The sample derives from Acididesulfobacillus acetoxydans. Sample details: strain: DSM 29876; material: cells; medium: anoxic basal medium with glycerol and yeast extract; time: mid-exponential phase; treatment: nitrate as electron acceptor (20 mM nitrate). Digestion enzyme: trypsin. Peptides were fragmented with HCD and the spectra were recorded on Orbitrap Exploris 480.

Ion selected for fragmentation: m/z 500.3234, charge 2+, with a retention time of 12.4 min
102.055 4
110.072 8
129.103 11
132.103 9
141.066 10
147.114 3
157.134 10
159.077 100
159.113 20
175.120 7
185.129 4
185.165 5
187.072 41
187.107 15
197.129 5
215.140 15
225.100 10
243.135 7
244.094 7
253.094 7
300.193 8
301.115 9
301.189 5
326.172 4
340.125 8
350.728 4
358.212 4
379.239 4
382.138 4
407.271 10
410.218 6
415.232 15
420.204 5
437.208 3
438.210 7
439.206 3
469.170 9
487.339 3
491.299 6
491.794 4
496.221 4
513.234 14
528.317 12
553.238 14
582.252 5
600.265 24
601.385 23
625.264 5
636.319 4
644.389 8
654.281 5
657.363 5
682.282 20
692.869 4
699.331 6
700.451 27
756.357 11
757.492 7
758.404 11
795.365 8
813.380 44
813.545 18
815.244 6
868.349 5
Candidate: SVIVNALRK
Match confidence: 99%
Cleavages seen: 5 of 8; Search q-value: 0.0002; From protein: Global transcriptional regulator CodY (codY, A0A8S0XCK3); Taxon: Acididesulfobacillus acetoxydans; Precursor neutral mass: 998.632 Da
Matched peaks: 147.114 [y1 +K], 487.339 [y4 +ALR], 601.385 [y5 +N], 301.189 [y5++], 700.451 [y6 +V], 350.728 [y6++], 813.545 [y7 +I], 407.271 [y7++], 187.107 [b2 +SV], 300.193 [b3 +I], 129.103 [y1-H2O], 159.113 [a2]
Another precursor seems to contribute: ELTEIGGPGK/2 at m/z 500.77, with 243.135 [b2], 358.212 [y4], 415.232 [y5], 528.317 [y6], 657.363 [y7]